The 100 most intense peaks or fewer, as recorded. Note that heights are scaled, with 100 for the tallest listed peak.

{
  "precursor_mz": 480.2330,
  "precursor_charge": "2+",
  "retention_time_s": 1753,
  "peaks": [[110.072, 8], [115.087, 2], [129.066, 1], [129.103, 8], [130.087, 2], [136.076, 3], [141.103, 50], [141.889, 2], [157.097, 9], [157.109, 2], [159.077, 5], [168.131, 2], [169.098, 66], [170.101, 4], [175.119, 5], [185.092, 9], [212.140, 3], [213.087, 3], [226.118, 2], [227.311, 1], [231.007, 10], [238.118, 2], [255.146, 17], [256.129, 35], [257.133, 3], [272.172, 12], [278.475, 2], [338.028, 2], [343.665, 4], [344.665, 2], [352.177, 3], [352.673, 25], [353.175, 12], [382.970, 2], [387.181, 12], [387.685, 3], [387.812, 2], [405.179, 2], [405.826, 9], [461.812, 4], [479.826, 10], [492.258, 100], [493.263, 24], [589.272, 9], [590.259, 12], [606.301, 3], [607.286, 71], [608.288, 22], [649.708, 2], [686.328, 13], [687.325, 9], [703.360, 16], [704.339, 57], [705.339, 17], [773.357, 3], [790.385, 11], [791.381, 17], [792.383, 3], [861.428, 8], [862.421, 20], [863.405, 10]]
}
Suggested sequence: PASPN(+0.98)GYPR 0.99
Modified residues: deamidation on N5; Molecular formula: C42H62N12O14; Monoisotopic mass: 958.4508 Da; Matched intensity: 74%; Bonds covered: 6 of 8; Protein match: Bone morphogenetic protein 5 (BMP5, P22003); Species: Homo sapiens
Peak identities: 492.26 = y4 | 607.29 = y5 | 169.10 = b2 | 704.34 = y6 | 141.10 = a2 | 256.13 = b3 | 352.67 = y6++ | 493.26 = y4 iso1 | 608.29 = y5 iso1 | 255.15 = y2-NH3 | 705.34 = y6 iso1 | 272.17 = y2 | 590.26 = y5-NH3 | 353.18 = y6++ iso1 | 387.18 = y7-H2O++ | 157.10 = int(SP-CO) | 185.09 = int(SP) | 175.12 = y1 | 159.08 = int(AS) | 170.10 = b2 iso1 | 773.36 = y7-H2O | 387.69 = y7-H2O++ iso1 | 136.08 = imm(Y) | 213.09 = int(PN(+0.98)) | 257.13 = b3 iso1 | 238.12 = b3-H2O | 157.11 = y1-H2O

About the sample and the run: Source species: Homo sapiens. Fragmentation method: HCD.